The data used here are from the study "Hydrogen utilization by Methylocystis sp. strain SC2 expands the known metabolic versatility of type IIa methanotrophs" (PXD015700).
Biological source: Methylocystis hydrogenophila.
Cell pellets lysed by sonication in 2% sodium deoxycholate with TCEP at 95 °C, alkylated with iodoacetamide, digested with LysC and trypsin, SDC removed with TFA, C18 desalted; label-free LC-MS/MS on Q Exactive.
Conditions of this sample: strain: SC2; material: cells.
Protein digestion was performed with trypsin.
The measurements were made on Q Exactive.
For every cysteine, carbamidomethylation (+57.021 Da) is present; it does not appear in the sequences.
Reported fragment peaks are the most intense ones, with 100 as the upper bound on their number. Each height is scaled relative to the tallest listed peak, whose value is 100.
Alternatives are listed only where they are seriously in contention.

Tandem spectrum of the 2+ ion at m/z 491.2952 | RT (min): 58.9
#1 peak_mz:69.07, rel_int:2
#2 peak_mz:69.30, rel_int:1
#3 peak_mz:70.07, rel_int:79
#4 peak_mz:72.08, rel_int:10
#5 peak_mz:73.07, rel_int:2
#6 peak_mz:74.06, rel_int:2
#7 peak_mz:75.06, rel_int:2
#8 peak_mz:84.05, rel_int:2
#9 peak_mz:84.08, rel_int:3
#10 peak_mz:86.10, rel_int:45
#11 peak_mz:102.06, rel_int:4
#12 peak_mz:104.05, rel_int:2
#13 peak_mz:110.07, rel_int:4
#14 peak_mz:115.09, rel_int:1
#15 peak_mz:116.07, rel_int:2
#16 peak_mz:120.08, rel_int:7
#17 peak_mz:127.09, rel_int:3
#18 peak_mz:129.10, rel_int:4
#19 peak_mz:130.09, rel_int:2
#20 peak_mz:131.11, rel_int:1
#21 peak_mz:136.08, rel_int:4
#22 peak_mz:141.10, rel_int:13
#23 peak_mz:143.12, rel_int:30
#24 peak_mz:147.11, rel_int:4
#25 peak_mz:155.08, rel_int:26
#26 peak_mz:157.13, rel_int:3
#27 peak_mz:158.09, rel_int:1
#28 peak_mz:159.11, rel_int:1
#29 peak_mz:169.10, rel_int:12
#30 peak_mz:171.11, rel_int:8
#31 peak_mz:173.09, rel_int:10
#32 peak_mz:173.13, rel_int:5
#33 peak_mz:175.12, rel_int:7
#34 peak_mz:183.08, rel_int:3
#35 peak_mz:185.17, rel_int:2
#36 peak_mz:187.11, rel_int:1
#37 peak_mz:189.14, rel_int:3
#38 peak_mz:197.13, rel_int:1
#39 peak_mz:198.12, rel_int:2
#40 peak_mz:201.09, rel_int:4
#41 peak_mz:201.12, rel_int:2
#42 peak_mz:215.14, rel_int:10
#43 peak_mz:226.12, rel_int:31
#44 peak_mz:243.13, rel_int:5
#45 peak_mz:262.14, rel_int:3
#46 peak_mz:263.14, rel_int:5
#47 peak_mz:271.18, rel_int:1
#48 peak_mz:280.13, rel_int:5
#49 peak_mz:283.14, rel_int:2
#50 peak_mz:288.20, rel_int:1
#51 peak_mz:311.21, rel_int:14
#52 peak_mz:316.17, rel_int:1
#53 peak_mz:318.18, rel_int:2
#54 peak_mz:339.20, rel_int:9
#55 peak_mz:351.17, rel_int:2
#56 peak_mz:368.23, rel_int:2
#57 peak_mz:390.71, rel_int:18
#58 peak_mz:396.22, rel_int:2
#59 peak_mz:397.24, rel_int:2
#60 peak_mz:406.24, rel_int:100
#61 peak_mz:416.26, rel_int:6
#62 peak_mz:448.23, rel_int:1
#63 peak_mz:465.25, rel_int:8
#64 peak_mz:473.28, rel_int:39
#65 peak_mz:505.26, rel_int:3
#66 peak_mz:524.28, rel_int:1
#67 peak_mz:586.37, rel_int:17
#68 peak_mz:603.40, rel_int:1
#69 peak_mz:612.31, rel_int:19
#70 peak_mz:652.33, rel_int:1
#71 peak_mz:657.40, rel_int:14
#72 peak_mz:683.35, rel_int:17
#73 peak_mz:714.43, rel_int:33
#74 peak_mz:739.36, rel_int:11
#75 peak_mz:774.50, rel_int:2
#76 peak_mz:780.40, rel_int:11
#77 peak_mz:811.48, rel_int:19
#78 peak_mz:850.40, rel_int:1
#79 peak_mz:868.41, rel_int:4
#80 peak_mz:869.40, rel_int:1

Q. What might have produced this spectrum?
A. GIPGAIGGALR
Conf.: near certain, 99%

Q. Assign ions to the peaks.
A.
imm(P): 70.07
imm(L/I): 86.10
internal PG-CO: 127.09
a2: 143.12
internal PG: 155.08
y1-NH3: 158.09
b2: 171.11
y1: 175.12
internal PGA: 226.12
y2-NH3: 271.18
y2: 288.20
internal IPGA: 339.20
a5: 368.23
b5: 396.22
y9++: 406.24
y4: 416.26
y5: 473.28
y6: 586.37
y7: 657.40
y8: 714.43
y9: 811.48